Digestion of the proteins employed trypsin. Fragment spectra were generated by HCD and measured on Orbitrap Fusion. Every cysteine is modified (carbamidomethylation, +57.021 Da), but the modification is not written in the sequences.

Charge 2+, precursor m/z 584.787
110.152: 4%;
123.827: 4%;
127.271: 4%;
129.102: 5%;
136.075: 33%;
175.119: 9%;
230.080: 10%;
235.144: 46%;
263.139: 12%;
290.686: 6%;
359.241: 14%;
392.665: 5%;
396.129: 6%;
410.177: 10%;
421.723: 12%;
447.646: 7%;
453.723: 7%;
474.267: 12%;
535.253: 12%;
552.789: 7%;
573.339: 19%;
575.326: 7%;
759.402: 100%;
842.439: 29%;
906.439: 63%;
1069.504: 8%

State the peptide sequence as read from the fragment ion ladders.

For the precursor at m/z 584.787 in charge state 2+, the neutral mass is 1167.559 Da.

y ions: C-terminus first, starting mass water plus a proton (19.018):
y1 175.119: +156.101 = R
y3 359.241: +184.122 = a gap that fits A + L/I (order open)
y4 474.267: +115.026 = D
y5 573.339: +99.072 = V
y? 759.402: +186.063 = a gap that fits W, or A + D, or E + G (order open)
y? 906.439: +147.037 = M(+15.99)
y? 1069.504: +163.065 = Y
Taking the last y ion from MH+ leaves 99.06 = V

The b series is read from the N-terminus and starts from a proton (1.007):
b2 263.139: +262.132 = a gap that fits V + Y (order open)
b3 410.177: +147.038 = M(+15.99)

Together the steps give VYM[+15.9949]{186.063}VD{184.122}R, with each open stretch written as its mass.

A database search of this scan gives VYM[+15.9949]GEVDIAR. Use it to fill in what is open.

186.063 Da is GE, whose residues add up to 186.064.
184.122 Da is IA, whose residues add up to 184.121.
The whole peptide comes to 1167.559 Da, against 1167.559 measured.

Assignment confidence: 99%
Assignments: 759.40 y7 | 906.44 y8 | 235.14 a2 | 136.08 Imm-Y | 842.44 y8-CH4SO | 573.34 y5 | 359.24 y3 | 263.14 b2 | 535.25 y9(2+) | 474.27 y4 | 421.72 y8-CH4SO(2+) | 410.18 b3 | 175.12 y1 | 1069.50 y9 | 552.79 prec-CH4SO(2+) | 453.72 y8(2+)